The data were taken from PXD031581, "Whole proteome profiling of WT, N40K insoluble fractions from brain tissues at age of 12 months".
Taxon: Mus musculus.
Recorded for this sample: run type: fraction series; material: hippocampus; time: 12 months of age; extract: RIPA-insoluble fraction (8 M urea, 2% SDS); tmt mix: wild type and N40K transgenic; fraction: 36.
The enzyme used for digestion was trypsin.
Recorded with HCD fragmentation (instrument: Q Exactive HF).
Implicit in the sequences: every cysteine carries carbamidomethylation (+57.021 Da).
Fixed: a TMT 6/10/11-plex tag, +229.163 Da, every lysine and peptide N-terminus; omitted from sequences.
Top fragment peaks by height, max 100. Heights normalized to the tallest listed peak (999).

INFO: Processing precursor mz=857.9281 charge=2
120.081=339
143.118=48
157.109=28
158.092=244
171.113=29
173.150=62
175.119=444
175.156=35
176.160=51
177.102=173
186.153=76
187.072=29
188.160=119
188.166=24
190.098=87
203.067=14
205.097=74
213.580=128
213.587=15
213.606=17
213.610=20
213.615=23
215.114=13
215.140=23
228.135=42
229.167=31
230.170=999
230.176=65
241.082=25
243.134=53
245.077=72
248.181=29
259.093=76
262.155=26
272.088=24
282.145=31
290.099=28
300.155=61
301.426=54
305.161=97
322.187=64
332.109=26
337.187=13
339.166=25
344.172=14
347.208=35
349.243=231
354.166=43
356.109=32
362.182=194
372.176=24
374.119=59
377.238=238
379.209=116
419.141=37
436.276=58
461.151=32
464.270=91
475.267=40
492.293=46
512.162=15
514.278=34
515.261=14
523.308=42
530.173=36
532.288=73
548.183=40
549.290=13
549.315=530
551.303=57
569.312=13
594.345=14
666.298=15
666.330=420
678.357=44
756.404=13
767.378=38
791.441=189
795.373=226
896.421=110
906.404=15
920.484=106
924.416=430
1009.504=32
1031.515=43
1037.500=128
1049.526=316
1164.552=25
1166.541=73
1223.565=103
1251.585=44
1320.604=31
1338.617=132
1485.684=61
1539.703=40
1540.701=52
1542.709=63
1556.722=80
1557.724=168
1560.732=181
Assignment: FSSDEELEGLGFR 0.99
Modified residues: only the fixed ones; Elemental formula: C73[13C]4H116N17[15N]O26; Theoretical neutral mass: 1713.8413 Da; Explained intensity: 81%; Bonds covered: 12 of 12; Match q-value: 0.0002; Protein: Neuropilin and tolloid-like protein 2 (Neto2, Q8BNJ6); Species: Mus musculus; Measured neutral mass: 1713.842 Da
Interpreted peaks: {"175.119": "y1", "322.187": "y2", "379.209": "y3", "492.293": "y4", "549.315": "y5", "678.357": "y6", "791.441": "y7", "920.484": "y8", "1049.526": "y9", "1164.552": "y10", "1251.585": "y11", "1338.617": "y12", "377.238": "b1", "464.270": "b2", "551.303": "b3", "666.330": "b4", "795.373": "b5", "924.416": "b6", "1037.500": "b7", "1166.541": "b8", "1223.565": "b9", "157.109": "y1-H2O", "158.092": "y1-NH3", "305.161": "y2-NH3", "362.182": "y3-NH3", "475.267": "y4-NH3", "532.288": "y5-NH3", "1031.515": "y9-H2O", "1320.604": "y12-H2O", "906.404": "b6-H2O", "349.243": "a1", "436.276": "a2", "523.308": "a3", "767.378": "a5", "896.421": "a6", "1009.504": "a7", "143.118": "GL-CO internal", "171.113": "GL internal", "177.102": "GF-CO internal", "187.072": "EG internal", "203.067": "SD internal", "205.097": "GF internal", "215.140": "EL-CO internal", "228.135": "GLG internal", "241.082": "EE-H2O internal", "243.134": "EL internal", "245.077": "DE internal", "259.093": "EE internal", "272.088": "SSD-H2O internal", "282.145": "LEG-H2O internal", "290.099": "SSD internal", "300.155": "LEG internal", "332.109": "SDE internal", "354.166": "EEL-H2O internal", "356.109": "DEE-H2O internal", "372.176": "EEL internal", "374.119": "DEE internal", "419.141": "SSDE internal", "461.151": "SDEE internal", "120.081": "imm. F", "230.170": "cleaved tag"}